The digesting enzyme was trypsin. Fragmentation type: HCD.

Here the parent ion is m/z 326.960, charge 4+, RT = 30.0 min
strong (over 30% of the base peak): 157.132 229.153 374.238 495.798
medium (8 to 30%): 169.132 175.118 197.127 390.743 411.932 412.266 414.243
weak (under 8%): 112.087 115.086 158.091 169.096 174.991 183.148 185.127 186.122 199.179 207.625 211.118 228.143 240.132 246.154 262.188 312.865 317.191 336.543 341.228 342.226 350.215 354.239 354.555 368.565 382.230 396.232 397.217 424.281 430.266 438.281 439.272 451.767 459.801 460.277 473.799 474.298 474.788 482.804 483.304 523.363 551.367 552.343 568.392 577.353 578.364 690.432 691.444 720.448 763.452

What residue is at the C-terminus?
Arginine, i.e. R.

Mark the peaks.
{"y1+ +R": 175.118, "y2+ +A": 246.154, "y3+ +A": 317.191, "y4+ +P": 414.243, "y4++": 207.625, "y7++ +PLR": 390.743, "y8+++ +R": 312.865, "y9+++ +A": 336.543, "y10+++ +L": 374.238, "y11+++ +L": 411.932, "b2+ +AL": 185.127, "y1-NH3+": 158.091, "y2-H2O+": 228.143, "y4-H2O+": 396.232, "y4-NH3+": 397.217, "y7-NH3+": 763.452, "y7-NH3++": 382.230, "y8-NH3++": 460.277, "y9-NH3++": 495.798, "y10-NH3++": 552.343, "a2+": 157.132, "internal-PA": 169.096, "internal-PAA": 240.132, "internal-LAR": 341.228, "internal-LARP": 438.281, "imm(R-NH3)": 112.087, "y11+++ iso1": 412.266}

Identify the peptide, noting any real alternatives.
ALLARPLRPAAR
Match probability: 99%

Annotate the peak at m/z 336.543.
The signal at m/z 336.543 corresponds to y9+++, namely the last 9 residues (ARPLRPAAR), charge 3+.

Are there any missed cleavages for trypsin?
There are none.

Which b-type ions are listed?
b2.